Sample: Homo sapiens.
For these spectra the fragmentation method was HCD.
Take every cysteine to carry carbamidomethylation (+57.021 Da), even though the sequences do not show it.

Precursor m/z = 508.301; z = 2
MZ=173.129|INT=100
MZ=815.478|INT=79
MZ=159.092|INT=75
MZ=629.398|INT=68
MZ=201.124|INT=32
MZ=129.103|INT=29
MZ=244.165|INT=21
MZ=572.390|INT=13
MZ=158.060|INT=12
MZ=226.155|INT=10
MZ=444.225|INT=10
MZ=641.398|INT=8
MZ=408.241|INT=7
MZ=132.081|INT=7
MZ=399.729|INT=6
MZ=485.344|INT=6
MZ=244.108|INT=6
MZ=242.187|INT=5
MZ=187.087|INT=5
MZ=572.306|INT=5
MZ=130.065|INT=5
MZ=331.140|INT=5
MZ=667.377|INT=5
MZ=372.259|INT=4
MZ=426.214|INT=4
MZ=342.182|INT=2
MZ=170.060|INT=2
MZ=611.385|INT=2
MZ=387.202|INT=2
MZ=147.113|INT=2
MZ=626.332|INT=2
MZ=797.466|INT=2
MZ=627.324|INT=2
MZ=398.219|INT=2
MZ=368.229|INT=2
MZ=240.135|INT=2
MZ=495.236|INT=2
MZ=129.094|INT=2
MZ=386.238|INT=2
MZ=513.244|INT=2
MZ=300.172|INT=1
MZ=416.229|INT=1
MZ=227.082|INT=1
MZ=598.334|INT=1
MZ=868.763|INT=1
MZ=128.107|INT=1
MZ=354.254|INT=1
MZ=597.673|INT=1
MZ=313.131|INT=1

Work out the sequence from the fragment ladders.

Precursor: m/z 508.301; charge: 2+; neutral mass: 1014.587 Da.

The y ladder begins at 19.018 (water plus a proton) and is read from the C-terminus:
y1 147.113: +128.095 = K
y2 244.165: +97.052 = P
y3 372.259: +128.094 = K
y4 485.344: +113.085 = L/I
y6 629.398: +144.054 = a gap that could be G + S
y7 815.478: +186.080 = W
Remaining mass between the last y ion and MH+: 200.12 = a gap that could be L/I + S, or T + V

b series, reading in from the N-terminus, initial value a proton (1.007):
b2 201.124: +200.117 = a gap that could be L/I + S, or T + V
b3 387.202: +186.078 = W
b4 444.225: +57.023 = G

Joining the ladders at b 444.225 and y 485.344: 87.03 = S

Combined: <200.117>WGSLKPK. These steps give only the mass of each gap. L = Leu or Ile.

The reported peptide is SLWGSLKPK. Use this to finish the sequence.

SL accounts for the 200.117 gap (calc. 200.116).
Whole peptide: calculated 1014.586 Da, measured 1014.587.

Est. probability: 99%
Fragment matches: 173.129: a2 | 815.478: y7 | 159.092: Imm-W | 629.398: y6 | 201.124: b2 | 129.103: y1-H2O | 244.165: y2 | 226.155: y2-H2O | 444.225: b4 | 408.241: y7^2+ | 399.729: y7-NH3^2+ | 485.344: y4 | 244.108: WG internal | 242.187: LK internal | 331.140: WGS internal | 372.259: y3 | 426.214: b4-H2O | 611.385: y6-H2O | 387.202: b3 | 147.113: y1 | 626.332: b6-H2O | 797.466: y7-H2O | 386.238: GSLK internal | 513.244: b5-H2O | 300.172: LW internal | 416.229: a4 | 313.131: WGS-H2O internal